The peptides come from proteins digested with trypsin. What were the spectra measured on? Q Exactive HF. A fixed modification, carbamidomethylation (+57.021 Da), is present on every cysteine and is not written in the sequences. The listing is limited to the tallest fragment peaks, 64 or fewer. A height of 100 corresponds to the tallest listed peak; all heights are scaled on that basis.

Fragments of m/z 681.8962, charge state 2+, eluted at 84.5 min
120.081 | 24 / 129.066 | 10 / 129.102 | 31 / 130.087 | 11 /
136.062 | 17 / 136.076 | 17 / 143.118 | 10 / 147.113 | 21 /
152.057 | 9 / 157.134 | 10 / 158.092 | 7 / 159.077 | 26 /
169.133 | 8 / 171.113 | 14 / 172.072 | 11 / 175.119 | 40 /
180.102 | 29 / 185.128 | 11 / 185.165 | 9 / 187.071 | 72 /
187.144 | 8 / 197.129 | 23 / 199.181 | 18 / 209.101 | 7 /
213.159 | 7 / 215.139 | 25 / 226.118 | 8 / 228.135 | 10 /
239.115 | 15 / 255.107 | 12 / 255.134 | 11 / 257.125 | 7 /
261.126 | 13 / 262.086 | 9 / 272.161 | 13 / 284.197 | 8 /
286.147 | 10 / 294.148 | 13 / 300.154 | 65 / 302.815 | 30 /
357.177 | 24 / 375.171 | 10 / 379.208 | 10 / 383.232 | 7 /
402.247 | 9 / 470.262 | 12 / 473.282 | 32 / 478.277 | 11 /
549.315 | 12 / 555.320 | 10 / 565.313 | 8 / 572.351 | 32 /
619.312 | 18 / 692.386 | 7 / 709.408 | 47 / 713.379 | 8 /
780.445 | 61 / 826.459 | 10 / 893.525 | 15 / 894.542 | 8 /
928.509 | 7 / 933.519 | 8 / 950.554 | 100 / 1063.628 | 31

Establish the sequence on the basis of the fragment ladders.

Taking the precursor at m/z 681.8962 with its charge of 2+, we get a neutral mass of 1361.778 Da.

y ladder from the C-terminus, baseline water + proton = 19.018:
y1 175.119: +156.101 = R
y3 402.247: +227.128 = a gap that could be A + R, or L/I + N, or Q + V
y4 473.282: +71.035 = A
y5 572.351: +99.069 = V
y6 709.408: +137.057 = H
y7 780.445: +71.037 = A
y8 893.525: +113.080 = L/I
y9 950.554: +57.029 = G
y10 1063.628: +113.074 = L/I
What remains between the final y ion and the whole peptide (MH+)? 299.16 = a gap that could be L/I + W

b series, N-terminal end first, starting from the mass of a proton (1.007):
b 187.071: +186.064 = a gap that could be W, or A + D, or E + G
b 300.154: +113.083 = L/I
b 470.262: +170.108 = a gap that could be A + V, or G + L/I

The steps fix <gap 186.064>LLGLAHVA<gap 227.128>R, where a mass stands for residues that they leave open. Each L may be isoleucine.

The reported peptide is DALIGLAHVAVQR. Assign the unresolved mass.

186.064: DA, 186.064 by calculation
227.128: VQ, 227.127 by calculation
The whole peptide comes to 1361.778 Da, against 1361.778 measured.

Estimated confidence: 0.99
Matched peaks: 950.554 y9; 187.071 b2; 300.154 b3; 780.445 y7; 709.408 y6; 175.119 y1; 473.282 y4; 572.351 y5; 1063.628 y10; 159.077 a2; 893.525 y8; 171.113 int(IG); 272.161 a3; 470.262 b5; 185.128 int(AL); 157.134 int(AL-CO); 228.135 int(VQ); 286.147 y2-NH3; 143.118 int(IG-CO); 555.320 y5-NH3; 379.208 int(GLAH); 402.247 y3; 284.197 int(LIG); 933.519 y9-NH3; 158.092 y1-NH3; 692.386 y6-NH3; 209.101 int(AH)